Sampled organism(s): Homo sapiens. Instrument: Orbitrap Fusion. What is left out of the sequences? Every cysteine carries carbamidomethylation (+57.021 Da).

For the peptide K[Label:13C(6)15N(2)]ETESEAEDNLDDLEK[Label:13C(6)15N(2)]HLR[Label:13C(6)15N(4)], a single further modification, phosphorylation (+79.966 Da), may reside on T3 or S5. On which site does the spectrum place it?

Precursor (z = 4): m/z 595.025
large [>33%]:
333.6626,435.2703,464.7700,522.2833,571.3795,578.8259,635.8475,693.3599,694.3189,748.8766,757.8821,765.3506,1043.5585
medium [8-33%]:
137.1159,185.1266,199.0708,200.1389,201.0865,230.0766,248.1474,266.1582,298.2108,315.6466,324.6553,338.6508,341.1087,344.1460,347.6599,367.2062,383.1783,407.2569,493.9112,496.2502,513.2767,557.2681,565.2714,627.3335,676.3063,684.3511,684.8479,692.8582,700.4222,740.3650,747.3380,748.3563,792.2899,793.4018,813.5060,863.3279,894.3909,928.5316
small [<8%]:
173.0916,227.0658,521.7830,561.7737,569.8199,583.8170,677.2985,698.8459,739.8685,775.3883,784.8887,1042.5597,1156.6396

When tested against b3 at 367.2062 and b4 at 496.2502, the placement at S5 holds and the placement at T3 does not. S5 bears the modification, and the peptide is K[Label:13C(6)15N(2)]ETES[Phospho]EAEDNLDDLEK[Label:13C(6)15N(2)]HLR[Label:13C(6)15N(4)].

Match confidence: fairly confident, 95%
Other candidates: K[Label:13C(6)15N(2)]ET[Phospho]ESEAEDNLDDLEK[Label:13C(6)15N(2)]HLR[Label:13C(6)15N(4)], doubtful, 5%
Fragment matches, assuming the first: 173.0916 [internal EA-CO] | 185.1266 [y1] | 201.0865 [internal EA] | 230.0766 [internal DN] | 248.1474 [b2-H2O] | 266.1582 [b2] | 298.2108 [y2] | 344.1460 [internal LDD] | 347.6599 [b6-H3PO4 2+] | 367.2062 [b3] | 383.1783 [b7-H3PO4 2+] | 407.2569 [y6 2+] | 435.2703 [y3] | 464.7700 [y7 2+] | 496.2502 [b4] | 513.2767 [y8-H2O 2+] | 522.2833 [y8 2+] | 565.2714 [b5-H3PO4] | 569.8199 [y9-H2O 2+] | 571.3795 [y4] | 578.8259 [y9 2+] | 627.3335 [y10-NH3 2+] | 635.8475 [y10 2+] | 684.3511 [y11-H2O 2+] | 684.8479 [y11-NH3 2+] | 693.3599 [y11 2+] | 694.3189 [b6-H3PO4] | 700.4222 [y5] | 748.8766 [y12-H2O 2+] | 757.8821 [y12 2+] | 765.3506 [b7-H3PO4] | 784.8887 [y13-NH3 2+] | 792.2899 [b6] | 793.4018 [y13 2+] | 813.5060 [y6] | 863.3279 [b7] | 894.3909 [b8-H3PO4] | 928.5316 [y7] | 1043.5585 [y8] | 1156.6396 [y9]